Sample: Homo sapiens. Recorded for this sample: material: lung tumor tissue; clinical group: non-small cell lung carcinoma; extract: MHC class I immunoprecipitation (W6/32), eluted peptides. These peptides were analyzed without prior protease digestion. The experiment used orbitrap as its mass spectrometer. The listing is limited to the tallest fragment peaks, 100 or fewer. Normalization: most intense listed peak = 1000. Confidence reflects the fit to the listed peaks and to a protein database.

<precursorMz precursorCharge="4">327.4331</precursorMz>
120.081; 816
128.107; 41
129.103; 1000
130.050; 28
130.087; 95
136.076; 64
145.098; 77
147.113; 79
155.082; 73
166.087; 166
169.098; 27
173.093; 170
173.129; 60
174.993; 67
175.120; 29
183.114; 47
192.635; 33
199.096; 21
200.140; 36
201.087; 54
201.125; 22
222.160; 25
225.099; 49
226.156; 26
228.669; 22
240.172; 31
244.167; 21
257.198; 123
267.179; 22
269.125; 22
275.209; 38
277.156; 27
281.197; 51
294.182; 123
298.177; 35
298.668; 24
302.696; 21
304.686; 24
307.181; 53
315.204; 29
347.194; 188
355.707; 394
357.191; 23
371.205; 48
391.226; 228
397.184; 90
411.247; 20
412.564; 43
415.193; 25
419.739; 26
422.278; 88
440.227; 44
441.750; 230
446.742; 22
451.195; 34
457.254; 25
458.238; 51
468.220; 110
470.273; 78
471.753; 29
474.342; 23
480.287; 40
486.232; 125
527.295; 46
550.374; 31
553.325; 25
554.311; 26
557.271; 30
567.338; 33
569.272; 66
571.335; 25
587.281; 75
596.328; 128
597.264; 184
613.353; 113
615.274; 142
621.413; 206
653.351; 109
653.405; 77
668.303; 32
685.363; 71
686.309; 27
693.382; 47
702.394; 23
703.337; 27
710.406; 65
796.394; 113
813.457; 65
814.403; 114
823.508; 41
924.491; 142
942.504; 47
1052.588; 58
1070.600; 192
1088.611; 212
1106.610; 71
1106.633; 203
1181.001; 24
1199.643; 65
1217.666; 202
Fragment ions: y1 at 166.09, y2 at 294.18, y3 at 422.28, y4 at 550.37, y5 at 621.41, y7²⁺ at 411.25, y9 at 1106.63, y10³⁺ at 412.56, b2 at 201.09, b4 at 486.23, b5 at 557.27, b6 at 686.31, y2-NH3 at 277.16, y4-NH3²⁺ at 267.18, y5-NH3²⁺ at 302.70, y10-H2O at 1217.67, b4-H2O at 468.22, b6-H2O at 668.30, a2 at 173.09, a4 at 458.24, ERA internal at 357.19, EER-H2O internal at 397.18, EER internal at 415.19, immonium F at 120.08
Putative peptide: AEERAEAKKKF
Posterior probability: 99%
Formula: C57H95N17O18 | Calculated mass: 1305.7041 Da | Precursor mass error: -0.6 ppm | Explained intensity: 30% | Measured neutral mass: 1305.703 Da